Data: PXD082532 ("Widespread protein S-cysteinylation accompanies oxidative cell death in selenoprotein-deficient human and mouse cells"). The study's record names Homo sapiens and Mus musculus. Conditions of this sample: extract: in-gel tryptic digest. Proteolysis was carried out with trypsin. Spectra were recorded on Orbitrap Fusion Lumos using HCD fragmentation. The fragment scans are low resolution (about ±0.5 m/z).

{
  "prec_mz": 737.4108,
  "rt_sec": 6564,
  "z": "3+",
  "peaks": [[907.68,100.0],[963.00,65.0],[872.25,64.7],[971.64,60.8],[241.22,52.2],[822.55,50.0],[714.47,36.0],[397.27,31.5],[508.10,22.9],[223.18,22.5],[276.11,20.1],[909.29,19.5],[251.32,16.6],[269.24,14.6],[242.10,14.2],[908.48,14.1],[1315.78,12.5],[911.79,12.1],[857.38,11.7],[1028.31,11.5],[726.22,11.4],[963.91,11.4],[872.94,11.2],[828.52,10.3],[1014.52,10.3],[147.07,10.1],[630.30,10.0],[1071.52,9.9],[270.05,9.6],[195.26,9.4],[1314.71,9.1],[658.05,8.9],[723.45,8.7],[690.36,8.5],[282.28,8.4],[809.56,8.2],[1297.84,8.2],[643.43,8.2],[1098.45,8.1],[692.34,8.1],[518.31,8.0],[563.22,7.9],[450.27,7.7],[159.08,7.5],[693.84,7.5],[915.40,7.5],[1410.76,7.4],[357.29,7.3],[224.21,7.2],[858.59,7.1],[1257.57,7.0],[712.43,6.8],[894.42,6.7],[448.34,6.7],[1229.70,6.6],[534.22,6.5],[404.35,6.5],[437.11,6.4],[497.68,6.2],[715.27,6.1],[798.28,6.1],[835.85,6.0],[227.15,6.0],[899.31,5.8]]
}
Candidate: (ac)-LLQAVTDLGWSRPTLIQEK
Conf.: 75%
Precursor neutral mass: 2209.211 Da
Annotated peaks: 147.07 [y1]; 159.08 [W immonium]; 241.22 [a2]; 251.32 [b2-H2O]; 269.24 [b2]; 276.11 [y2]; 397.27 [b3]; 404.35 [y3]; 450.27 [b4-H2O]; 630.30 [y5]; 658.05 [y11²⁺]; 692.34 [b12²⁺]; 714.47 [y12²⁺]; 822.55 [y14²⁺]; 828.52 [y7]; 872.25 [y15²⁺]; 907.68 [y16²⁺]; 971.64 [y17²⁺]; 1028.31 [y18²⁺]; 1071.52 [y9]; 1257.57 [y10]; 1314.71 [y11]; 1410.76 [y12-NH3]